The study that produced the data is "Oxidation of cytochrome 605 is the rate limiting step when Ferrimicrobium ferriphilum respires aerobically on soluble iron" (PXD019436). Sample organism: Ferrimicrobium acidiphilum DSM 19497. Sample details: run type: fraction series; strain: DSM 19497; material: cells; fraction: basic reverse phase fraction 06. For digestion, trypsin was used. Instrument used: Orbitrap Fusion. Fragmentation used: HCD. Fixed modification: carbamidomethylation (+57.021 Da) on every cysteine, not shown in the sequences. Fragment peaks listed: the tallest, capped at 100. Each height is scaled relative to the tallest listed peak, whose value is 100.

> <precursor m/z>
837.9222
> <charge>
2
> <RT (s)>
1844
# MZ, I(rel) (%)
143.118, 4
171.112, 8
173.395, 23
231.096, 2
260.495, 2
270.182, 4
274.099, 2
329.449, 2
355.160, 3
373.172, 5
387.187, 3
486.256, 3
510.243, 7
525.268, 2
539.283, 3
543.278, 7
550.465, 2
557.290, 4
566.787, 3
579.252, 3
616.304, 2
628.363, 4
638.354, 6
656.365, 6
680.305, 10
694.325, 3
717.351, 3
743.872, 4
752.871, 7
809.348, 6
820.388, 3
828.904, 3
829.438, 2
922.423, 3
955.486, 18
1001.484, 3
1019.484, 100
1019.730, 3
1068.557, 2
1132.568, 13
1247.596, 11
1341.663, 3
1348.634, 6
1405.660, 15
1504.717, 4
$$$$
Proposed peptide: AVVGTDLPLETEM[+15.9949]QR
Probability correct: 0.99
Lower-ranked matches: n/a
Modifications: oxidation on M13
Molecular formula: C70H119N19O26S
Error: +0.2 ppm
Explained intensity: 82%
Protein match: Uncharacterized protein (FEAC_22180, A0A0D8FSU3)
Protein's organism: Ferrimicrobium acidiphilum
Neutral mass: 1673.830 Da
Residues whose order the peaks leave open: A1-V2, E12-R15
Fragment annotation:
143.12 a2
171.11 b2
231.10 ET internal
270.18 b3
373.17 VGTD internal
387.19 GTDL internal
510.24 y8 2+
525.27 b6-H2O
543.28 b6
566.79 y9 2+
579.25 y4
616.30 y5-CH4SO
628.36 a7
638.35 b7-H2O
656.37 b7
680.31 y5
694.33 y12-H2O 2+
743.87 y13-H2O 2+
752.87 y13 2+
809.35 y6
922.42 y7
955.49 y8-CH4SO
1001.48 y8-H2O
1019.48 y8
1132.57 y9
1247.60 y10
1341.66 y12-CH4SO
1348.63 y11
1405.66 y12
1504.72 y13